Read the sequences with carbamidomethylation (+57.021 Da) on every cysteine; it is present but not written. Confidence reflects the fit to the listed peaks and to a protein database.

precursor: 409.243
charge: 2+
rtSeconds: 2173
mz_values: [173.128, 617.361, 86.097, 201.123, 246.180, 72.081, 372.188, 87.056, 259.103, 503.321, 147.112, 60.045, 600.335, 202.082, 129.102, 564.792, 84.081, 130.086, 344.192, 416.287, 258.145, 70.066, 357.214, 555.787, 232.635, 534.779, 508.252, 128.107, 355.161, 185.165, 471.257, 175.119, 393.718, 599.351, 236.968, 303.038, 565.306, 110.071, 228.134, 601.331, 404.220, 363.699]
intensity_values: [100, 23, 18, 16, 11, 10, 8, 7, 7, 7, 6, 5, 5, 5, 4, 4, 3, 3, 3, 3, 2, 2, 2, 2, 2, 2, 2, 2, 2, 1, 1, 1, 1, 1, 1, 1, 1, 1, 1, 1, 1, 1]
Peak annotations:
60.045 a1
72.081 imm V
84.081 imm K-NH3
86.097 imm L/I
87.056 imm N
129.102 y1-H2O
130.086 y1-NH3
147.112 y1
173.128 a2
201.123 b2
202.082 int NS
228.134 int LN
246.180 y2
258.145 int SGI
259.103 int NSG
357.214 y7-NH3^2
372.188 int LNSG
416.287 y4
503.321 y5
599.351 y6-H2O
600.335 y6-NH3
617.361 y6
Suggested sequence: SLNSGIVK (0.99)
Modifications: none; Formula: C35H64N10O12; Calculated monoisotopic mass: 816.4705 Da; Intensity explained: 88%; Backbone bonds with an ion: 5 of 7; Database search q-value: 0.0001; Protein match: Pyruvate kinase (BATR1942_12375, A0ABM5M011); Position in protein: 439-446; Neutral mass: 816.471 Da

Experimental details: In terms of species, the sample is from Bacillus atrophaeus ATCC 9372. Sample details: strain: ATCC 9372; material: spores; extract: SDS-PAGE single band, trypsin digest. Proteins were proteolysed with trypsin. Instrument for these spectra: Q Exactive HF.